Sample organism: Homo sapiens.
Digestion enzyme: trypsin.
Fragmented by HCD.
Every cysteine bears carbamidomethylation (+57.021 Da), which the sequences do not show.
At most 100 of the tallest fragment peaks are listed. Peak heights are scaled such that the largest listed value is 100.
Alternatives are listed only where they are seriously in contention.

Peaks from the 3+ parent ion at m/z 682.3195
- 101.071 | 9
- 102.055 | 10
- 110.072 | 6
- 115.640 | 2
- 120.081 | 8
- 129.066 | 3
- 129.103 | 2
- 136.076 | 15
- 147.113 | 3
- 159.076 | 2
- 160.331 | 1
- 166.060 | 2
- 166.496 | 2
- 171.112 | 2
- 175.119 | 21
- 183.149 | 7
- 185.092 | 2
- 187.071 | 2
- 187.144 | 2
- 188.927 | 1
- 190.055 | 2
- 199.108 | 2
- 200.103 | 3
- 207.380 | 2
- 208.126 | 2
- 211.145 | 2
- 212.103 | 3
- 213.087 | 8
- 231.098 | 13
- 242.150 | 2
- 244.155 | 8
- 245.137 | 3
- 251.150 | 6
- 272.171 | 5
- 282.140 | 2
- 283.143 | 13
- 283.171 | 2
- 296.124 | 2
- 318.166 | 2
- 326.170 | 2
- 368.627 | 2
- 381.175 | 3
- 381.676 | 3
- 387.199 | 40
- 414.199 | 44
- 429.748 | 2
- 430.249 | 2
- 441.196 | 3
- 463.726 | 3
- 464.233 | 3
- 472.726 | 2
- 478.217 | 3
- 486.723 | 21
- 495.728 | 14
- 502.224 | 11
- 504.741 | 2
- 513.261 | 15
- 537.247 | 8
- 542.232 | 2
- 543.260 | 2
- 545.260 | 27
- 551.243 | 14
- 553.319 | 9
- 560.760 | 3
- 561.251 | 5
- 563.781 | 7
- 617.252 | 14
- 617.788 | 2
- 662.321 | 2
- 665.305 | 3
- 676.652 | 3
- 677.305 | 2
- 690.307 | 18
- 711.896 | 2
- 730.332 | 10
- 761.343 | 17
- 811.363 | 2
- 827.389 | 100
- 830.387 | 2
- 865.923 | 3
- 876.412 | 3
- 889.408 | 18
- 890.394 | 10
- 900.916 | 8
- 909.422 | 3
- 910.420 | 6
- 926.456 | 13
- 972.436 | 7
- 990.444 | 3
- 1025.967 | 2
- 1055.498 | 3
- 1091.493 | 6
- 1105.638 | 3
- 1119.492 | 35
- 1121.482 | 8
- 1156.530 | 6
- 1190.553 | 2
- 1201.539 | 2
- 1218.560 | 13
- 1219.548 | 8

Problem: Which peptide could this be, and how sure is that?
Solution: DRTTSEAQTEVPLDDPDR
ID confidence: near certain, 99%

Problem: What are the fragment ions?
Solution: 101.07 = imm(Q) | 102.06 = imm(E) | 175.12 = y1 | 183.15 = internal PL-CO | 185.09 = internal DP-CO | 200.10 = internal AQ | 211.15 = internal PL | 213.09 = internal DP | 231.10 = internal TE | 326.17 = internal EVP | 381.18 = b7++ | 387.20 = y3 | 414.20 = y7++ | 441.20 = internal PLDD | 486.72 = b9-H2O++ | 495.73 = b9++ | 502.22 = y4 | 551.24 = b10-H2O++ | 617.25 = y5 | 690.31 = b6 | 730.33 = y6 | 761.34 = b7 | 827.39 = y7 | 889.41 = b8 | 926.46 = y8 | 972.44 = b9-H2O | 990.44 = b9 | 1055.50 = y9 | 1091.49 = a10 | 1119.49 = b10 | 1201.54 = b11-NH3 | 1218.56 = b11

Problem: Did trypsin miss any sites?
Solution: 1, on the C-terminal side of R2.